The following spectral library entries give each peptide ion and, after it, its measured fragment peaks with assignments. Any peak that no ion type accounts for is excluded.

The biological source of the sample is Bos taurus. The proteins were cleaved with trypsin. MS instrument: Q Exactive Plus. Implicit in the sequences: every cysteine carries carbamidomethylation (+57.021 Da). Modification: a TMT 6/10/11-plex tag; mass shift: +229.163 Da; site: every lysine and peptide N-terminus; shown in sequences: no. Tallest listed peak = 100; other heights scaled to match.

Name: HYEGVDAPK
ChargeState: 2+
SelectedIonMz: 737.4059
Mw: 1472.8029
moz: [110.071,136.076,230.170,339.235,367.228,376.274,473.327,530.294,544.364,716.356,728.399,728.888,930.450,944.525,1001.486]
i: [6,4,100,13,44,25,49,12,53,8,6,10,46,9,14]
ion: ["imm(H)","imm(Y)","tag ion","a1","b1","y1","y2","b2","y3","b4","p-18^2+","p-17^2+","b6","y7","b7"]
Confidence in the match: 99%

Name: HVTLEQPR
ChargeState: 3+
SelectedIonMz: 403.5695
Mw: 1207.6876
moz: [101.072,102.056,110.071,112.088,158.093,175.119,184.118,187.143,201.124,215.139,230.170,255.145,272.171,275.170,284.177,339.234,367.228,383.207,400.229,466.297,529.272,549.336,567.350,642.357,743.406]
i: [6,9,29,7,8,20,14,18,4,5,100,29,21,18,17,20,88,7,17,14,31,7,6,20,13]
ion: ["imm(Q)","imm(E)","imm(H)","imm(R-17)","y1-17","y1","b1^2+","int TL-28","int VT","int TL","tag ion","y2-17","y2","b3-18^2+","b3^2+","a1","b1","y3-17","y3","b2","y4","b3-18","b3","y5","y6"]
Confidence in the match: 99%

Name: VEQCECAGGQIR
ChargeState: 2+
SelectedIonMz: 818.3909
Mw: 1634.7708
moz: [101.071,133.042,158.091,175.119,230.170,271.175,301.241,329.236,430.281,458.278,473.285,586.335,601.331,746.369,761.373,875.408,890.396,1178.480,1307.527]
i: [10,10,17,66,100,14,24,21,7,23,7,15,8,10,7,11,8,17,16]
ion: ["imm(Q)","imm(C(cam))","y1-17","y1","tag ion","y2-17","a1","b1","a2","b2","y4","b3","y6","b4","y7","b5","y8","y10","y11"]
Confidence in the match: 99%

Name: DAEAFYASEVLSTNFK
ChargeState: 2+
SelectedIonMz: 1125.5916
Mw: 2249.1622
moz: [120.081,136.076,159.076,230.170,345.196,376.275,388.240,416.233,517.282,523.340,545.275,588.319,616.312,637.386,735.392,738.436,763.379,825.464,926.441,938.548,997.486,1037.622,1084.508,1116.591,1117.082,1166.666,1213.549,1253.693,1312.618,1324.726,1425.711,1487.782,1634.848,1705.901]
i: [18,19,6,100,44,42,7,20,20,29,74,13,59,16,19,21,72,30,45,23,18,12,17,8,14,8,27,13,20,16,11,12,10,9]
ion: ["imm(F)","imm(Y)","int AS","tag ion","b1","y1","a2","b2","a3","y2","b3","a4","b4","y3","y11-18^2+","y4","b5","y5","b6","y6","b7","y7","b8","p-18^2+","p-17^2+","y8","b9","y9","b10","y10","b11","y11","y12","y13"]
Confidence in the match: 99%

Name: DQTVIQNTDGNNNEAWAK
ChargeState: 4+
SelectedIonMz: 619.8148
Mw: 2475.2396
moz: [101.071,102.055,159.091,230.170,308.686,345.196,376.275,447.312,473.256,546.305,556.290,574.301,633.391,645.379,655.353,673.371,704.427,786.453,914.512]
i: [12,14,50,100,6,9,87,64,11,8,13,38,31,10,6,52,12,23,10]
ion: ["imm(Q)","imm(E)","imm(W)","tag ion","y3-17^2+","b1","y1","y2","b2","a3","b3-18","b3","y3","a4","b4-18","b4","y4","b5","b6"]
Confidence in the match: 99%

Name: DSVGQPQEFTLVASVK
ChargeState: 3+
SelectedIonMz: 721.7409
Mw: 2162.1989
moz: [101.071,102.055,120.081,230.170,355.160,376.275,475.343,531.299,562.374,588.317,633.412,688.381,716.375,732.484,941.483,1070.520]
i: [12,6,37,100,21,78,19,16,25,12,34,15,75,17,7,7]
ion: ["imm(Q)","imm(E)","imm(F)","tag ion","int PQE","y1","y2","b3","y3","b4","y4","a5","b5","y5","b7","b8"]
Confidence in the match: 99%